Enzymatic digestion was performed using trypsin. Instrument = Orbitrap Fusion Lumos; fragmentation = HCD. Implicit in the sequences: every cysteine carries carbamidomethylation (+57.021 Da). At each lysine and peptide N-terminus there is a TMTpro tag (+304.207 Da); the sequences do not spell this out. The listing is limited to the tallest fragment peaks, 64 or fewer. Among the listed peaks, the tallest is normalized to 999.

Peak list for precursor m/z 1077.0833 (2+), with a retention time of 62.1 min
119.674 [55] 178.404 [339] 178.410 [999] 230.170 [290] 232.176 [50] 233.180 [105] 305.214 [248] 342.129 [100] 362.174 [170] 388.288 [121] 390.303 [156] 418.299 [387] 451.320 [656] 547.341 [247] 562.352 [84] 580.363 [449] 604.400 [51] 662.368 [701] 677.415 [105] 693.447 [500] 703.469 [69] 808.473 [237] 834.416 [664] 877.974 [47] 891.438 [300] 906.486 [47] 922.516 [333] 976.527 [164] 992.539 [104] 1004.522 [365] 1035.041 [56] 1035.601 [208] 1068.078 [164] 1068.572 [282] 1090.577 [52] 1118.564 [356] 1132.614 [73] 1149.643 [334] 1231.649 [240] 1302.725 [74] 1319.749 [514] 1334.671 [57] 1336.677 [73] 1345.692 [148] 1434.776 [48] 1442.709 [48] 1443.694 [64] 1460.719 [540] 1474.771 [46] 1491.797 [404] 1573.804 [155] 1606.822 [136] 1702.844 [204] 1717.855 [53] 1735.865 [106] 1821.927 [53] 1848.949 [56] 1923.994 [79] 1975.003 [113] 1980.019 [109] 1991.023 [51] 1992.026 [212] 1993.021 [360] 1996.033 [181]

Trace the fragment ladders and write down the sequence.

The precursor ion (m/z 1077.0833, charge 2+) has a neutral mass of 2152.152 Da.

Series: y; read from: C-terminus; start: water plus a proton (19.018):
y1 451.320: +432.302 = K(+304.21)
y2 580.363: +129.043 = E
y3 693.447: +113.084 = L/I
y4 808.473: +115.026 = D
y5 922.516: +114.043 = N
y6 1035.601: +113.085 = L/I
y7 1149.643: +114.042 = N
y9 1319.749: +170.106 = a gap (could be A + V, or G + L/I, in either order)
y10 1434.776: +115.027 = D
y11 1491.797: +57.021 = G
y12 1606.822: +115.025 = D
y13 1735.865: +129.043 = E
Remainder from the last y ion to MH+: 417.29 = L/I with the terminal +304.21

Reading from the N-terminal end, the b series starts at a proton (1.007):
b1 418.299: +417.292 = L/I with the terminal +304.21
b2 547.341: +129.042 = E
b3 662.368: +115.027 = D
b5 834.416: +172.048 = a gap (could be D + G, in either order)
b6 891.438: +57.022 = G
b7 1004.522: +113.084 = L/I
b8 1118.564: +114.042 = N
b9 1231.649: +113.085 = L/I
b10 1345.692: +114.043 = N
b11 1460.719: +115.027 = D
b12 1573.804: +113.085 = L/I
b13 1702.844: +129.040 = E
From the end of the b ladder to the whole peptide (MH+, less water): 432.30 = K(+304.21)

The peptide in the match is LEDGDGINLNDIEK, at 2152.151 Da by calculation. Caveat: nothing in these steps tells L from I.

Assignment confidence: very strong, 99%
Peaks accounted for:
305.214 intact tag
390.303 a1
418.299 b1
451.320 y1
547.341 b2
562.352 y2-18
580.363 y2
662.368 b3
693.447 y3
808.473 y4
834.416 b5
891.438 b6
922.516 y5
976.527 a7
1004.522 b7
1035.601 y6
1068.078 p-18^2
1068.572 p-17^2
1090.577 a8
1118.564 b8
1132.614 y7-17
1149.643 y7
1231.649 b9
1302.725 y9-17
1319.749 y9
1345.692 b10
1434.776 y10
1442.709 b11-18
1443.694 b11-17
1460.719 b11
1474.771 y11-17
1491.797 y11
1573.804 b12
1606.822 y12
1702.844 b13
1717.855 y13-18
1735.865 y13